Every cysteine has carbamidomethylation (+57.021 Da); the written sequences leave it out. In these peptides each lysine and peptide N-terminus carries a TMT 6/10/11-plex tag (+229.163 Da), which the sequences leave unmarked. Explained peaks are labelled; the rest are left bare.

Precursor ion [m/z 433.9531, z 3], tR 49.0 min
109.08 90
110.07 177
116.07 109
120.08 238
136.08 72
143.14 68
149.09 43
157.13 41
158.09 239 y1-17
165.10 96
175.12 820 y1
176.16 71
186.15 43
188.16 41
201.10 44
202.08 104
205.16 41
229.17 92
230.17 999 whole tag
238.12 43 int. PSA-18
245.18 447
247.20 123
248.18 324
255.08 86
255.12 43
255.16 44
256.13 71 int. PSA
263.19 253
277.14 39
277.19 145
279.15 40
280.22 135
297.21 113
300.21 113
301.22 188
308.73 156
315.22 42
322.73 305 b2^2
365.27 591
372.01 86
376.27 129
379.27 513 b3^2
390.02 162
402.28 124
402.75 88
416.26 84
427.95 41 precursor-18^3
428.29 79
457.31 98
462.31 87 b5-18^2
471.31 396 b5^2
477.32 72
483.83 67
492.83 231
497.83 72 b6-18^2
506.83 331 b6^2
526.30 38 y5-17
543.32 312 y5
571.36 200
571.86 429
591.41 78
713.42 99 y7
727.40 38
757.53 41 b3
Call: KGIPSALR, 0.99
Molecular formula: C53[13C]8H108N14[15N]2O14; Explained intensity: 41%; Bond coverage: 6 of 7; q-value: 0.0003; Protein: Carabin (Tbc1d10c, Q8C9V1); Order not fixed by the main ion series: P4-S5

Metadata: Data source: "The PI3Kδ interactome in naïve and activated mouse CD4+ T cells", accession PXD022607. Sample origin: Mus musculus. Conditions of this sample: material: CD4+ T cell blasts; extract: streptavidin affinity purification; mixed: p110δ-AviTag vs control pull-down, unstimulated vs TCR-stimulated. Proteins were cut into peptides with trypsin. Peptides were fragmented with HCD and the spectra were recorded on Q Exactive Plus.